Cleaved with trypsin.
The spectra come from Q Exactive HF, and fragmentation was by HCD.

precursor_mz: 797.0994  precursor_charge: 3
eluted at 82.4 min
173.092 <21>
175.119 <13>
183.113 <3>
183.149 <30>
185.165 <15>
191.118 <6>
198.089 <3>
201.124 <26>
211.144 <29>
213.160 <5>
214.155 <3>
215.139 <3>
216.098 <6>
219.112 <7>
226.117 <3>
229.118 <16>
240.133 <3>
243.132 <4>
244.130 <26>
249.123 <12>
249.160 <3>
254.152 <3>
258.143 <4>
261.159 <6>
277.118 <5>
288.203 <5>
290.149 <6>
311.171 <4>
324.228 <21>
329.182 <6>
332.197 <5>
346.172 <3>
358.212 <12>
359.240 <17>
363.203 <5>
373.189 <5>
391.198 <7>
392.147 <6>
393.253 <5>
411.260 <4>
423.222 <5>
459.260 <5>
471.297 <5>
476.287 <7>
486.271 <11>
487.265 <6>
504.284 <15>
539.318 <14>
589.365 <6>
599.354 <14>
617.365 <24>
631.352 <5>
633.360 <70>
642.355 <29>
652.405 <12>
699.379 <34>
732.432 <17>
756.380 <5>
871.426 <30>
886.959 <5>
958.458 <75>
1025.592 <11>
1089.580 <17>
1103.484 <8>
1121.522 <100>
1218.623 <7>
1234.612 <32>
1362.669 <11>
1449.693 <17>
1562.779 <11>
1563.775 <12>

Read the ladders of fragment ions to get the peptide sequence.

Precursor m/z 797.0994 at 3+ works out to 2388.276 Da neutral mass.

y series, C-terminal end first, starting from the mass of water plus a proton (19.018):
y1 175.119: +156.101 = R
y2 288.203: +113.084 = L/I
y3 359.240: +71.037 = A
y 642.355: +283.115 = a gap consistent with P + W
y 699.379: +57.024 = G
y 871.426: +172.047 = D(+57.02)
y 958.458: +87.032 = S
y 1121.522: +163.064 = Y
y 1234.612: +113.090 = L/I
y 1362.669: +128.057 = Q
y 1449.693: +87.024 = S
y 1562.779: +113.086 = L/I
Subtract the last y ion from the whole peptide (MH+): 826.50 = an unread stretch

From the N-terminus, the b series, with one proton (1.007) as its origin:
b2 173.092: +172.085 = a gap consistent with A + T
b3 244.130: +71.038 = A
b4 391.198: +147.068 = F
b5 504.284: +113.086 = L/I
b6 617.365: +113.081 = L/I

The complement of y 1562.779 lies 210.15 from b 617.365: a gap consistent with L/I + P

What the steps support is <gap 172.085>AFLL<gap 210.15>LSQLYSD[+57.0215]G<gap 283.115>ALR; they leave the rest open. I and L are not distinguished.

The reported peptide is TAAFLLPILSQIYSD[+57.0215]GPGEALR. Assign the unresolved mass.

- TA: calculated 172.085, observed 172.085
- PI: calculated 210.137, observed 210.15
- PGE: calculated 283.117, observed 283.115
Its calculated mass is 2388.269 Da, and the precursor gives 2388.276.

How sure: good
Peak labels:
175.119,y1 +R
288.203,y2 +L
359.240,y3 +A
642.355,y6 +PGE
699.379,y7 +G
871.426,y8 +D[+57.0215]
958.458,y9 +S
1121.522,y10 +Y
1234.612,y11 +I
1362.669,y12 +Q
1449.693,y13 +S
1562.779,y14 +L
886.959,y16 2+ +PI
173.092,b2 +TA
244.130,b3 +A
391.198,b4 +F
504.284,b5 +L
617.365,b6 +L
226.117,b3-H2O
373.189,b4-H2O
486.271,b5-H2O
599.354,b6-H2O
363.203,a4
476.287,a5
183.113,internal-LS-H2O
183.149,internal-LP-CO
191.118,internal-AF-CO
198.089,internal-SQ-H2O
201.124,internal-LS
211.144,internal-LP
216.098,internal-SQ
219.112,internal-AF
261.159,internal-FL
290.149,internal-AAF
311.171,internal-LSQ-H2O
324.228,internal-LLP
329.182,internal-LSQ
332.197,internal-AFL
411.260,internal-PILS
471.297,internal-FLLP
539.318,internal-PILSQ
652.405,internal-PILSQI
1563.775,y14 isotope